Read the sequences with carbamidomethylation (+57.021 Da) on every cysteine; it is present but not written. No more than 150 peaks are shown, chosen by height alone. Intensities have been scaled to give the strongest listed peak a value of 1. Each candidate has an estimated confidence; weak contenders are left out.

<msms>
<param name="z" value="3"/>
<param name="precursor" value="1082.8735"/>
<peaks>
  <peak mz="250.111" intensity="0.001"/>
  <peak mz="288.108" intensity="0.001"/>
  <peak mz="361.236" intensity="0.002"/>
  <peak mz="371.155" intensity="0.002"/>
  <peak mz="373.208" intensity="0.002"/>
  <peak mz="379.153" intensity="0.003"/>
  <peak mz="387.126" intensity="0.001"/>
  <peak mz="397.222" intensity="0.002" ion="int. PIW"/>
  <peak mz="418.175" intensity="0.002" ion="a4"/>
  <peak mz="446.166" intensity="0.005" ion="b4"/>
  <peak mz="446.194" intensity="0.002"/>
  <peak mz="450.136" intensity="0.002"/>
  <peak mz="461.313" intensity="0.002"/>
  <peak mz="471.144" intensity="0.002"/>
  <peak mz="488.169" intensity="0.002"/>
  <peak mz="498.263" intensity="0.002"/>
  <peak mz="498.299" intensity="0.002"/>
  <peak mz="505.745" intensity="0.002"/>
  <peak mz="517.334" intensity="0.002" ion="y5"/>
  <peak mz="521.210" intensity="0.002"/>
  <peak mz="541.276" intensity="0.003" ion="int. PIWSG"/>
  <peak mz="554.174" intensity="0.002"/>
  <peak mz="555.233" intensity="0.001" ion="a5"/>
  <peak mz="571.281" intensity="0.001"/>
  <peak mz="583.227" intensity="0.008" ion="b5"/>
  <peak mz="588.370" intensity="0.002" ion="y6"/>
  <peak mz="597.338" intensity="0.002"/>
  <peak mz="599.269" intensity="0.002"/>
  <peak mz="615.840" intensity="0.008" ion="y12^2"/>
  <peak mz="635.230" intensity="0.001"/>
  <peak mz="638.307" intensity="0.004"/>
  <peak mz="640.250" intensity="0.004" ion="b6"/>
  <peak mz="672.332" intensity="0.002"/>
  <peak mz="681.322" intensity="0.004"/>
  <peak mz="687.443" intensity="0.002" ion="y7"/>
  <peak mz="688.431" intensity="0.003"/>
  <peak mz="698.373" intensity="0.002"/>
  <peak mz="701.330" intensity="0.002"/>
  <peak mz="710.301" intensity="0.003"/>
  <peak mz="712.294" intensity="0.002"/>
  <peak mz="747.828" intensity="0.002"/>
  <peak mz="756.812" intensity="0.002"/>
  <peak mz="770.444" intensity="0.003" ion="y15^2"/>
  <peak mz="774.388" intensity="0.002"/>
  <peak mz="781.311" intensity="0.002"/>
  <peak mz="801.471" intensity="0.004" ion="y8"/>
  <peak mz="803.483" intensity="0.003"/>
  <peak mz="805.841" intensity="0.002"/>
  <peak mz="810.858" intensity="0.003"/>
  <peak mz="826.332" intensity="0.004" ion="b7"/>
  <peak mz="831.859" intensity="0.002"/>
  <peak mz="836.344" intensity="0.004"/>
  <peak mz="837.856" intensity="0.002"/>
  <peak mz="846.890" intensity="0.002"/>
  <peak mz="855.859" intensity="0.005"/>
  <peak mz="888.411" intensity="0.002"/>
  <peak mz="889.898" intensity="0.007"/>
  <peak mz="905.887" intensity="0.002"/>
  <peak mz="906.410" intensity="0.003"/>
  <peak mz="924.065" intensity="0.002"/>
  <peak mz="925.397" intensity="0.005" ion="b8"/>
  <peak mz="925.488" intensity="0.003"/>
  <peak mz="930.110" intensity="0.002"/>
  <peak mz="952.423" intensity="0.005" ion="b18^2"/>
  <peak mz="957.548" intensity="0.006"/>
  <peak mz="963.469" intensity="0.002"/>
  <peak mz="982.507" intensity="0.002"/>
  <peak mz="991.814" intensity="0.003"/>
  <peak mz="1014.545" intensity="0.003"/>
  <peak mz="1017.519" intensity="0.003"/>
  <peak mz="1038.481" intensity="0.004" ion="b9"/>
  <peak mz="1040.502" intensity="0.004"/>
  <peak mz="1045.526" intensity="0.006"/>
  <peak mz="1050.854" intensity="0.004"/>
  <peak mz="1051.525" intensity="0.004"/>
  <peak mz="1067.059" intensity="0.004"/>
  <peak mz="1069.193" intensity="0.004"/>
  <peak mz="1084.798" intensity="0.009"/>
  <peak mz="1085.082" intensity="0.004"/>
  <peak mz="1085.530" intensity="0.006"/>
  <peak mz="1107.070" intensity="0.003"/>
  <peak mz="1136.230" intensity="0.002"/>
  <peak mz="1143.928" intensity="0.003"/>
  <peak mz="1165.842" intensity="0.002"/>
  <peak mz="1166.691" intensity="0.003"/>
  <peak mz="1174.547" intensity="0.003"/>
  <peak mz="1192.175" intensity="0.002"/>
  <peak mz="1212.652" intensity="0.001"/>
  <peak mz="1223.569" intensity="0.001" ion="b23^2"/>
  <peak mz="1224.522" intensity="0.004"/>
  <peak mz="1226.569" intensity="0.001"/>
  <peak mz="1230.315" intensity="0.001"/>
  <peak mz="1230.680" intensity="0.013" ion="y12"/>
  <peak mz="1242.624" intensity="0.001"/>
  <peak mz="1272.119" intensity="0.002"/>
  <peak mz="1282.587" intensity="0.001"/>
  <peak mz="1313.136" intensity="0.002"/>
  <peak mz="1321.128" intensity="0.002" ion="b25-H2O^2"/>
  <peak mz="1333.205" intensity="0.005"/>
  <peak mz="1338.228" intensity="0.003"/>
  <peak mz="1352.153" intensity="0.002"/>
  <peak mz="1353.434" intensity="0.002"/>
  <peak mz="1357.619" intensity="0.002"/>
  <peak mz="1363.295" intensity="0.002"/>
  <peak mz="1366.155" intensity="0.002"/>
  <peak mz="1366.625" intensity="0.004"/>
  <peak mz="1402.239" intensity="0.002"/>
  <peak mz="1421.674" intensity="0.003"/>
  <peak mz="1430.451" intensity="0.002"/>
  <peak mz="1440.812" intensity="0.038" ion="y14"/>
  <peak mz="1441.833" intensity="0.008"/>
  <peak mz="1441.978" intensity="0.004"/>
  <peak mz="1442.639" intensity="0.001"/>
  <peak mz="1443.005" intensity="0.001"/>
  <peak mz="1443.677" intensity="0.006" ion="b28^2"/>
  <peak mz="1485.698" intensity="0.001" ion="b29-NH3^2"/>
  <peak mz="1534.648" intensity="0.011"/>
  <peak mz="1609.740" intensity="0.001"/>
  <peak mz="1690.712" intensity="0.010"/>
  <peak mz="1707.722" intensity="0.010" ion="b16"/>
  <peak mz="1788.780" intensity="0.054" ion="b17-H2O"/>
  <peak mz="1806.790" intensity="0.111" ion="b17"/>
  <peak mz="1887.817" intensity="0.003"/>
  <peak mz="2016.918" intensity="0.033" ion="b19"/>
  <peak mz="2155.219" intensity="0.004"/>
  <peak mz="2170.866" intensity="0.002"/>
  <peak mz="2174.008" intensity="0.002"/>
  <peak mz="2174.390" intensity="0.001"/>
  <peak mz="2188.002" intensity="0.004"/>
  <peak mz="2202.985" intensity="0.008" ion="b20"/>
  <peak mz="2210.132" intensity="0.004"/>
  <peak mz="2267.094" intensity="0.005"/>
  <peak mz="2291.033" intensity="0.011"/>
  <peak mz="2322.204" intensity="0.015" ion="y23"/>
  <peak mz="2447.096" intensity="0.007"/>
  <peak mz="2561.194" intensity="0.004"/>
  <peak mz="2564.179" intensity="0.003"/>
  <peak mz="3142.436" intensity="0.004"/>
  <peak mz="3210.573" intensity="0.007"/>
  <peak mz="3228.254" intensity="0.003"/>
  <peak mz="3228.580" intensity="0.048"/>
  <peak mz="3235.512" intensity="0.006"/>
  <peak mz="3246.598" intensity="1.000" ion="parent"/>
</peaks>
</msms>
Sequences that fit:
#1 PTSCHGWVLGEHGDSSVPIWSGVNVAGVTLK, probability 0.60

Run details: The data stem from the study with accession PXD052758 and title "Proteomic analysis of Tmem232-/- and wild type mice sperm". Sample source (organism): Mus musculus. The sample: material: sperm from caudal epididymis; time: 8 weeks old; multiplexed genotypes: Tmem232 knockout and wild type. The peptides come from proteins digested with trypsin. Acquisition instrument: timsTOF Pro. Processing: isotope clusters collapsed and converted to charge 1; other peaks left as measured.